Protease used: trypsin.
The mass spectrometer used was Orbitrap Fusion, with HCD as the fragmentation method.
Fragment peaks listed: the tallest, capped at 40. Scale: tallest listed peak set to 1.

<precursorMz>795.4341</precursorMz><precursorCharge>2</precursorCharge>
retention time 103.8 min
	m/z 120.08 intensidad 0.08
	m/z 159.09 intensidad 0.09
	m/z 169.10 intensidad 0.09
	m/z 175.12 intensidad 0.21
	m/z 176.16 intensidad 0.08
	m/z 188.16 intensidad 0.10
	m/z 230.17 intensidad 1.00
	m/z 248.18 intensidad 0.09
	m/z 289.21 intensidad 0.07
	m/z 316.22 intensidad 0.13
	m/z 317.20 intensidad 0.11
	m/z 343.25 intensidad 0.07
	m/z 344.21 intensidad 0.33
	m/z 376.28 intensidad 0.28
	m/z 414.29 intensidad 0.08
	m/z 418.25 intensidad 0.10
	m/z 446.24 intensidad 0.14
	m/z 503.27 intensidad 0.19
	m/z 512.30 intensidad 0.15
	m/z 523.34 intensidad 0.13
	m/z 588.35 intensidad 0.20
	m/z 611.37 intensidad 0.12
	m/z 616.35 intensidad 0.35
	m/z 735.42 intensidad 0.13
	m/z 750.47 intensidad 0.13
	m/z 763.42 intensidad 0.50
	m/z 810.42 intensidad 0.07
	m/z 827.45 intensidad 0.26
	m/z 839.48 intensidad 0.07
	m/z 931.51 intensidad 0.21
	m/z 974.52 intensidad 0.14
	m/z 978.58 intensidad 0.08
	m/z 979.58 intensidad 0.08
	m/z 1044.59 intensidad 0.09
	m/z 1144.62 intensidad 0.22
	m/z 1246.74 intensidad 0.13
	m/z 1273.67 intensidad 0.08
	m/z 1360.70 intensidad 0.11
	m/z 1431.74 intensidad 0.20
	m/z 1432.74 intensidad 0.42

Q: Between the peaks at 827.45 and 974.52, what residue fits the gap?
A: Gap: 147.07 | Match: phenylalanine (F) | Residue mass: 147.07

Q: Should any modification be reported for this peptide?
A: Yes, namely a TMT 6/10/11-plex tag on the N-terminus.

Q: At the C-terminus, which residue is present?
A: Arginine, i.e. R.

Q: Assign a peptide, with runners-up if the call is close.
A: [TMT6plex]-SEGLFPALQGWR
Match confidence: high
Other possibilities: none in contention

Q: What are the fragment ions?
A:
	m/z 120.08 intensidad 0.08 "imm. F"
	m/z 159.09 intensidad 0.09 "imm. W"
	m/z 169.10 intensidad 0.09 "internal PA"
	m/z 175.12 intensidad 0.21 "y1"
	m/z 176.16 intensidad 0.08 "?"
	m/z 188.16 intensidad 0.10 "?"
	m/z 230.17 intensidad 1.00 "whole tag"
	m/z 248.18 intensidad 0.09 "?"
	m/z 289.21 intensidad 0.07 "a1"
	m/z 316.22 intensidad 0.13 "?"
	m/z 317.20 intensidad 0.11 "b1"
	m/z 343.25 intensidad 0.07 "?"
	m/z 344.21 intensidad 0.33 "?"
	m/z 376.28 intensidad 0.28 "?"
	m/z 414.29 intensidad 0.08 "?"
	m/z 418.25 intensidad 0.10 "a2"
	m/z 446.24 intensidad 0.14 "b2"
	m/z 503.27 intensidad 0.19 "b3"
	m/z 512.30 intensidad 0.15 "?"
	m/z 523.34 intensidad 0.13 "?"
	m/z 588.35 intensidad 0.20 "a4"
	m/z 611.37 intensidad 0.12 "?"
	m/z 616.35 intensidad 0.35 "b4"
	m/z 735.42 intensidad 0.13 "a5"
	m/z 750.47 intensidad 0.13 "?"
	m/z 763.42 intensidad 0.50 "b5"
	m/z 810.42 intensidad 0.07 "y7-NH3"
	m/z 827.45 intensidad 0.26 "y7"
	m/z 839.48 intensidad 0.07 "?"
	m/z 931.51 intensidad 0.21 "b7"
	m/z 974.52 intensidad 0.14 "y8"
	m/z 978.58 intensidad 0.08 "?"
	m/z 979.58 intensidad 0.08 "?"
	m/z 1044.59 intensidad 0.09 "b8"
	m/z 1144.62 intensidad 0.22 "y10"
	m/z 1246.74 intensidad 0.13 "?"
	m/z 1273.67 intensidad 0.08 "y11"
	m/z 1360.70 intensidad 0.11 "?"
	m/z 1431.74 intensidad 0.20 "?"
	m/z 1432.74 intensidad 0.42 "?"